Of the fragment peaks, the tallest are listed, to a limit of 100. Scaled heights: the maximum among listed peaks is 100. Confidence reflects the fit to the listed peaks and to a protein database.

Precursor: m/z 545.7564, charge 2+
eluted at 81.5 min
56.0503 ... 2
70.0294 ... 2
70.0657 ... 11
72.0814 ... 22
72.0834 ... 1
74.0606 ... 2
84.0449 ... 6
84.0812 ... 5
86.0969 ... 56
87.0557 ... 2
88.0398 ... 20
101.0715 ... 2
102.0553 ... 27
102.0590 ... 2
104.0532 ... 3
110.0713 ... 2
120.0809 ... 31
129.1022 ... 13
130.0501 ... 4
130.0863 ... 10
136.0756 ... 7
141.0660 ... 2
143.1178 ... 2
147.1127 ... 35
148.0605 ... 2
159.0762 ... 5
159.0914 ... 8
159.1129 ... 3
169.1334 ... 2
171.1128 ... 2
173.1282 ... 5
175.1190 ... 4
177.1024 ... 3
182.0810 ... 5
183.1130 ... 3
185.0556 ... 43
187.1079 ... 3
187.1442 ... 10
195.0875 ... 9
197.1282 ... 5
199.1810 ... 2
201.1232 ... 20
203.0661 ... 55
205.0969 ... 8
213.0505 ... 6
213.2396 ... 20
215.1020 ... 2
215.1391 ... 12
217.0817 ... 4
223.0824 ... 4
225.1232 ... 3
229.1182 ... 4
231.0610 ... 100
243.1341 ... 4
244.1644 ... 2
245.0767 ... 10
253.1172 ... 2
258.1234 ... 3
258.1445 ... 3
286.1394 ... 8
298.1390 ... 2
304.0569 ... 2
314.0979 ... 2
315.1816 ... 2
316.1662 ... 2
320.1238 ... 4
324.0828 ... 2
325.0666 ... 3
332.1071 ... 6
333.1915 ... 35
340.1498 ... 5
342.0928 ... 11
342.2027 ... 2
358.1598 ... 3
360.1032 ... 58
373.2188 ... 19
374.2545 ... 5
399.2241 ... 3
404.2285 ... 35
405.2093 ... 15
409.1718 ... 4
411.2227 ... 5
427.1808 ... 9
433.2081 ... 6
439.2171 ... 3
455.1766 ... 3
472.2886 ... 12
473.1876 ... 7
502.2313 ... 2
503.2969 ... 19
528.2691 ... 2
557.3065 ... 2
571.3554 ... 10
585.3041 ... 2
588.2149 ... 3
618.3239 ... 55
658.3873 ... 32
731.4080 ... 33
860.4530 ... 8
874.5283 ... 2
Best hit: DDELDVAWK
Estimated probability: 99%
Modified residues: none
Formula: C48H71N11O18
Mass error: +0.4 ppm
Intensity explained: 67%
Bonds covered: 7 of 8
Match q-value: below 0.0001
Protein: Glucose-6-phosphate 1-dehydrogenase (CNAG_03245, J9VSV4)
Residues the ladder does not order: none
Peak identities:
72.0814,imm. V
84.0449,imm. E-H2O
84.0812,imm. K-NH3
86.0969,imm. L/I
88.0398,a1+
102.0553,imm. E
129.1022,y1-H2O+
130.0863,y1-NH3+
143.1178,int. VA-CO
147.1127,y1+
159.0914,imm. W
171.1128,int. VA
187.1079,int. DV-CO
201.1232,int. LD-CO
203.0661,a2+
213.0505,b2-H2O+
215.1020,int. DV
215.1391,int. EL-CO
217.0817,int. DE-CO
225.1232,int. EL-H2O
229.1182,int. LD
231.0610,b2+
243.1341,int. EL
245.0767,int. DE
258.1234,int. AW
286.1394,int. DVA
315.1816,y2-H2O+
316.1662,y2-NH3+
332.1071,a3+
333.1915,y2+
340.1498,int. DEL-H2O
342.0928,b3-H2O+
358.1598,int. DEL
360.1032,b3+
399.2241,int. LDVA
404.2285,y3+
455.1766,b4-H2O+
473.1876,b4+
503.2969,y4+
588.2149,b5+
618.3239,y5+
731.4080,y6+
860.4530,y7+

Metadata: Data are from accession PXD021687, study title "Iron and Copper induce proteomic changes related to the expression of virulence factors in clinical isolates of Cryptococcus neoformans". Organism of origin: Cryptococcus neoformans VNI. Recorded for this sample: strain: clinical isolate 2807 (VNI); material: cytoplasmic protein extract of yeast cells; medium: minimal medium. Digestion was done with trypsin. For these measurements the instrument was Q Exactive HF.